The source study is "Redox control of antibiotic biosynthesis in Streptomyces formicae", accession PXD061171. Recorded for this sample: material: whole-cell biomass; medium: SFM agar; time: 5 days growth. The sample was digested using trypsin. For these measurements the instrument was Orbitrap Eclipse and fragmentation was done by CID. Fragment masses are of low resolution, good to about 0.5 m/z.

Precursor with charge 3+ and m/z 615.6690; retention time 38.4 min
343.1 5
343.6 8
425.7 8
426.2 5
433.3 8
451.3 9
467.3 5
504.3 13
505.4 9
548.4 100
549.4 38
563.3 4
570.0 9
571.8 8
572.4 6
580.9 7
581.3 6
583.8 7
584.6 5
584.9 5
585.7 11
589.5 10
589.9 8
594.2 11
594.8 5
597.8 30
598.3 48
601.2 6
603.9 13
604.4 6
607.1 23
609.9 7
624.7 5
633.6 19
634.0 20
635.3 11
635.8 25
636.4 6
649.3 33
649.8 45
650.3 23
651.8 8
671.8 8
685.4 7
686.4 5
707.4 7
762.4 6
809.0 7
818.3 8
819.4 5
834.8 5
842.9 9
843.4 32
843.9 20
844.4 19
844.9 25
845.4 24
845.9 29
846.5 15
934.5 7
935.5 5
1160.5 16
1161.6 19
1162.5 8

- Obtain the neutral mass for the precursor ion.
  1843.985 Da, the result of (m/z minus 1.00728) times 3.

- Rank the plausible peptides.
  [+304.2071]-QAPC[+57.0215]GPSSAHPK[+304.2071]
Conf.: 99%
Competing matches: nothing close

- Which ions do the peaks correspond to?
  y1 = 451.3 | y2 = 548.4 | y3 = 685.4 | y5 = 843.4 | b2 = 504.3 | b3 = 601.2 | b5 = 818.3 | b9 = 1160.5 | b9++ = 580.9 | b10++ = 649.8 | b9-H2O++ = 571.8 | y2 isotope = 549.4 | b5 isotope = 819.4